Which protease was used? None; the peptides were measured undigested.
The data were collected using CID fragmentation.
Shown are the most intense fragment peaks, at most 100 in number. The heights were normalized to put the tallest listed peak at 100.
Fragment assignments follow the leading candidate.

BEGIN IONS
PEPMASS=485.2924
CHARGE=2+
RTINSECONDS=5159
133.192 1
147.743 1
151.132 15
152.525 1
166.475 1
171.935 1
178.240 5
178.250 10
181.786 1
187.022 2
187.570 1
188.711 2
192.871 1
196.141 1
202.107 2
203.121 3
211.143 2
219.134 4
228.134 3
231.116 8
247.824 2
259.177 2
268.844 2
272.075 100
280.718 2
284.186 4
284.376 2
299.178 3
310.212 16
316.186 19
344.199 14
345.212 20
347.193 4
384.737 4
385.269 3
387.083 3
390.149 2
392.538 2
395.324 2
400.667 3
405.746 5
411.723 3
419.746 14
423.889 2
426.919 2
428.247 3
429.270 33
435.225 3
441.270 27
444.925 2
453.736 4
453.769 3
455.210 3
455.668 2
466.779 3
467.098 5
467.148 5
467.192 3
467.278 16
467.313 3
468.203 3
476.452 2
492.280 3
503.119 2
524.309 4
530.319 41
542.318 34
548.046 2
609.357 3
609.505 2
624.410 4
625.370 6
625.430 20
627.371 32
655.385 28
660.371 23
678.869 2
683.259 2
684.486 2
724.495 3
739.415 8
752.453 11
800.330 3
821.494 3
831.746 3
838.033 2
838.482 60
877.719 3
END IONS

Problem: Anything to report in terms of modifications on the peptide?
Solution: No, nothing to report.

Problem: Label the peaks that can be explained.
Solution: 345.212 y3; 492.280 y4; 660.371 y6; 211.143 b2; 310.212 b3; 625.370 b6; 739.415 b7; 838.482 b8

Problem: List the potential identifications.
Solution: LPVPAFNVI
How sure: almost certain
Looks chimeric with: LLDVTPLSL [z=2] - 219.134 y2; 429.270 y4; 441.270 b4; 530.319 y5; 542.318 b5; 752.453 b7